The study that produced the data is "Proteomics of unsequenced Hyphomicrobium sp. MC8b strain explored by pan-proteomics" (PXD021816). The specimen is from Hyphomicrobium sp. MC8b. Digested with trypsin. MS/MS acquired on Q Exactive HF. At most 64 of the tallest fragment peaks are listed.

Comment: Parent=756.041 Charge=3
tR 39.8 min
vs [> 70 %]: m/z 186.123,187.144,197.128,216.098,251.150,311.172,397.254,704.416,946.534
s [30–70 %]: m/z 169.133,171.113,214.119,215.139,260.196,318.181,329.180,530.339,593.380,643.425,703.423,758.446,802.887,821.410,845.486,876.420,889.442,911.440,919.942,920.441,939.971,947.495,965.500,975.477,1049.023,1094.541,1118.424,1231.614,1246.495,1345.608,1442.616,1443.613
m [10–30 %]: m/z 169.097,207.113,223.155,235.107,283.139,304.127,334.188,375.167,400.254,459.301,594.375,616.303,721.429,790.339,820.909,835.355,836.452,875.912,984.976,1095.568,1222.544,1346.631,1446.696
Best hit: LTNVSFSATNHEEDQPVHLK
Reliability: 0.99
Alternative assignments: -
Modifications: none
Share of listed intensity explained: 56%
Cleavages seen: 14 of 19
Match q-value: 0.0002
Source protein: Electron transfer flavoprotein-ubiquinone oxidoreductase (SAMN04488557_2849, A0A1I7NQA5)
Location: 463-482
Residues the ladder does not order: L1-T2, S7-A8, T9-N10, P16-V17, L19-K20
Marked peaks: internal NV-CO at 186.123, a2 at 187.144, b2-H2O at 197.128, internal SF-CO at 207.113, internal NV at 214.119, b2 at 215.139, internal TN at 216.098, internal HL-CO at 223.155, internal SF at 235.107, internal HL at 251.150, y2 at 260.196, b3-H2O at 311.172, b3 at 329.180, internal PVH at 334.188, y3 at 397.254, y5 at 593.380, y10^2+ at 616.303, y6-NH3 at 704.416, y6 at 721.429, y14^2+ at 802.887, y7 at 836.452, y15^2+ at 876.420, y16^2+ at 919.942, y16^2+ isotope at 920.441, y8-H2O at 947.495, y8 at 965.500, y9 at 1094.541, y10 at 1231.614, y12 at 1446.696